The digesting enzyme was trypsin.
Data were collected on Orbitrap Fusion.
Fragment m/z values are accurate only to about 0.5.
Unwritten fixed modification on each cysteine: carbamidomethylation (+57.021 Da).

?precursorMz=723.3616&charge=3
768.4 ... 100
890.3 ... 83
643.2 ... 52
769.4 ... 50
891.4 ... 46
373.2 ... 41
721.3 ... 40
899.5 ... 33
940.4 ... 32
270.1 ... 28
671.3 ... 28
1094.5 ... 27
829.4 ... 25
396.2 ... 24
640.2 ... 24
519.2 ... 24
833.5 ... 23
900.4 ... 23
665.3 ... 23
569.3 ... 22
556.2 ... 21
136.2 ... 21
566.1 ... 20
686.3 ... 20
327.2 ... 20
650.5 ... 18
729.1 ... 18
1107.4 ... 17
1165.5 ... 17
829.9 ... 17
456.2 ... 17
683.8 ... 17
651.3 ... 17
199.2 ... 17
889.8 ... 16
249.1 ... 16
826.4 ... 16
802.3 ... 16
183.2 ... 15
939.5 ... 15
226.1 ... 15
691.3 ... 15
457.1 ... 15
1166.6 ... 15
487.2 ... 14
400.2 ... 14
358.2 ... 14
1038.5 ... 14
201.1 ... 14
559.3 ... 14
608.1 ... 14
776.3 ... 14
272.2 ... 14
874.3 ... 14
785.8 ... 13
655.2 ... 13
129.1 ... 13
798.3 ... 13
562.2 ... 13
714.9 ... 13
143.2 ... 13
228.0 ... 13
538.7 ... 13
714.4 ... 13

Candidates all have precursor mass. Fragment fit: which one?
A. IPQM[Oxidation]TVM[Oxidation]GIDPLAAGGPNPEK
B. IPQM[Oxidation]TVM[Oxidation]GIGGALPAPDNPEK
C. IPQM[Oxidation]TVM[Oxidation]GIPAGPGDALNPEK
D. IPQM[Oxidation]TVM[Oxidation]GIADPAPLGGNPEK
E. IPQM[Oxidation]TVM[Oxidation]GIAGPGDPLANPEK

IPQM[Oxidation]TVM[Oxidation]GIAGPGDPLANPEK, choice E. Matched fragment ions of the b and y series: 8 for A, 7 for B, 9 for C, 10 for D and 12 for E.

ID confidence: firm
Assigned peaks:
- a2, 183.2
- y3, 373.2
- y4, 487.2
- y10²⁺, 519.2
- b5-H2O, 569.3
- b13²⁺, 643.2
- y6, 671.3
- b6, 686.3
- y7, 768.4
- y7 iso1, 769.4
- b8, 890.3
- b8 iso1, 891.4
- y9, 940.4
- y11, 1094.5
- y12, 1165.5
- y12 iso1, 1166.6